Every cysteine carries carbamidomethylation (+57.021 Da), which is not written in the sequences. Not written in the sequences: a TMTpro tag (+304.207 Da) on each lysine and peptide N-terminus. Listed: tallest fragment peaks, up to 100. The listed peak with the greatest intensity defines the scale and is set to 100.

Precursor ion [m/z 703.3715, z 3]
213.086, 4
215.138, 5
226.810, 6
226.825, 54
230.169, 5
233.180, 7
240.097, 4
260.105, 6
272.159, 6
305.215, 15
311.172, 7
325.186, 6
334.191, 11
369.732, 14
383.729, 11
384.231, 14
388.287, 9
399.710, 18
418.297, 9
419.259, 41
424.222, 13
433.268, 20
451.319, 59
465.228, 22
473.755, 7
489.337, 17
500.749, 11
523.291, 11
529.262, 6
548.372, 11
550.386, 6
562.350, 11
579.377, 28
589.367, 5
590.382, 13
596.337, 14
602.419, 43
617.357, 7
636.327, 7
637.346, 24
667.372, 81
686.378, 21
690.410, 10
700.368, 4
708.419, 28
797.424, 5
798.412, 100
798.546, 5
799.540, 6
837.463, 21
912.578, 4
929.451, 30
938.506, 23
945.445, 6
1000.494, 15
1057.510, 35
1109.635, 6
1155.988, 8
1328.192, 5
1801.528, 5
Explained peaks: 451.319 -> y1; 579.377 -> y2; 708.419 -> y3; 837.463 -> y4; 938.506 -> y5; 433.268 -> b2; 596.337 -> b3; 667.372 -> b4; 798.412 -> b5; 929.451 -> b6; 1000.494 -> b7; 1057.510 -> b8; 562.350 -> y2-NH3; 690.410 -> y3-H2O; 215.138 -> int(LT); 260.105 -> int(MAG); 272.159 -> int(GLT); 305.215 -> tag ion
Suggested sequence: GAYAMMAGLTEEQK (0.99)
Modifications: only the fixed ones | Matched intensity: 50% | Backbone bonds with an ion: 12 of 13 | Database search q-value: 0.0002 | Precursor neutral mass: 2107.093 Da | Order not fixed by the main ion series: G1-A2

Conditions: Enzymatic digestion was performed using trypsin. Instrument: Orbitrap Fusion Lumos.